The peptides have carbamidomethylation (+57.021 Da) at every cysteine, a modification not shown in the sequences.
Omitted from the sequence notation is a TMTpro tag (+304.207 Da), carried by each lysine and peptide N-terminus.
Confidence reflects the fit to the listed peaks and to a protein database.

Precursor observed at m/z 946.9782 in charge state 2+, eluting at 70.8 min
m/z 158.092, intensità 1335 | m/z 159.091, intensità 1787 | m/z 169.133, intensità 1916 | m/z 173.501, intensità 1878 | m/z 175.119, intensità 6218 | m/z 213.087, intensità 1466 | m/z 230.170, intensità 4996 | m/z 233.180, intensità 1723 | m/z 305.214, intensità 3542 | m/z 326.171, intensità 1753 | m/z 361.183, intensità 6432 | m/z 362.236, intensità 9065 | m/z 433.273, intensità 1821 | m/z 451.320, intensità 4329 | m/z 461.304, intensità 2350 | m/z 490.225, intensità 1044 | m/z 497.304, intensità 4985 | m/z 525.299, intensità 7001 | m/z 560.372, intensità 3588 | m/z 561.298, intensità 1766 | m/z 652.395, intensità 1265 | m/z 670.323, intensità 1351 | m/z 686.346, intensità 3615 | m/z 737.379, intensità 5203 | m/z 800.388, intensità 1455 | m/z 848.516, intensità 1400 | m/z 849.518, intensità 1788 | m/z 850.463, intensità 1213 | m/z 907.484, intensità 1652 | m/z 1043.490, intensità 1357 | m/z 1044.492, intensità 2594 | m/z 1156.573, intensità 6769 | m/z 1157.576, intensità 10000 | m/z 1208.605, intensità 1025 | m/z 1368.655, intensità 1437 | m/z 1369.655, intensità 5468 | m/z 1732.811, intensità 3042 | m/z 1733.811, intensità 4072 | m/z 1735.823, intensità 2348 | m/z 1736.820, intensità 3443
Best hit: GYPDIGWNPVEGER - 99%
PTMs: only the fixed ones | Theoretical neutral mass: 1891.9389 Da | Error: +1.5 ppm | Share of listed intensity explained: 52% | Protein: Ryanodine receptor 2 (Ryr2, B0LPN4) | Position in protein: 2276-2289 | Order not fixed by the main ion series: P3-D4, P9-V10, G12-E13
Ion assignments: y1 (175.12), y3 (361.18), y4 (490.23), y6 (686.35), y7 (800.39), y9 (1043.49), y10 (1156.57), y12 (1368.66), b1 (362.24), b2 (525.30), b4 (737.38), b5 (850.46), b6 (907.48), y1-NH3 (158.09), a2 (497.30), internal PD (213.09), internal PDI (326.17), imm. W (159.09), intact tag (305.21)

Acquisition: Derived from Rattus norvegicus. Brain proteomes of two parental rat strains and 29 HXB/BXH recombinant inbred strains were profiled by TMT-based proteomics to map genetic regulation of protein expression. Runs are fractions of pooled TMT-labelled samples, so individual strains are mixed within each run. Experimental condition: material: whole brain. Cleavage enzyme: trypsin. Acquired on Orbitrap Fusion with HCD.